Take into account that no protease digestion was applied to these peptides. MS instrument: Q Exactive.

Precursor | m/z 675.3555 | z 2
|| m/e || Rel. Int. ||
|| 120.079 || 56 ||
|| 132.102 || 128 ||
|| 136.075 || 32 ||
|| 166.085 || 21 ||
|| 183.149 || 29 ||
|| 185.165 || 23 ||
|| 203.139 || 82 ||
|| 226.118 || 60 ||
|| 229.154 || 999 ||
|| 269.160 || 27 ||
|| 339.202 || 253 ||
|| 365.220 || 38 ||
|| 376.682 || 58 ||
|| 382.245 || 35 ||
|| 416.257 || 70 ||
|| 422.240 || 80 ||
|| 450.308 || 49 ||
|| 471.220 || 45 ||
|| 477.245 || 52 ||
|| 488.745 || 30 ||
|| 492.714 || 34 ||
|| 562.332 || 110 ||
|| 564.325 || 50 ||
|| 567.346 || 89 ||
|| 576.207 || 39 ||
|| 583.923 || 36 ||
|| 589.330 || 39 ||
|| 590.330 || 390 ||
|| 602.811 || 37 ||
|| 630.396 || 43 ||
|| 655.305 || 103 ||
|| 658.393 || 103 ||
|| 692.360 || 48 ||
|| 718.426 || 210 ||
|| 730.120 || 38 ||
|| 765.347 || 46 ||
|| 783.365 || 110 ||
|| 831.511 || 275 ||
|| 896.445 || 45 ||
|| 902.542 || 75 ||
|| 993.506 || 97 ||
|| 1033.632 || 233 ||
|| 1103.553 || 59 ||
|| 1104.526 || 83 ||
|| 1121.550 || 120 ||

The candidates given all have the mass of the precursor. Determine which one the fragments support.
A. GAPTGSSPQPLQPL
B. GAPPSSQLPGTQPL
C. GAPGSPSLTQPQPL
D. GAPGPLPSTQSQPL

A, namely GAPTGSSPQPLQPL. Matched b and y fragment ions: 9 for A, 5 for B, 6 for C and 6 for D.

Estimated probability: 0.99
Explained peaks: 132.10 y1+ | 226.12 b3+ | 229.15 y2+ | 339.20 y3-H2O+ | 471.22 b6+ | 567.35 y5+ | 655.31 b8+ | 765.35 b9-H2O+ | 783.37 b9+ | 993.51 b11+ | 1103.55 b12-H2O+ | 1104.53 b12-NH3+ | 1121.55 b12+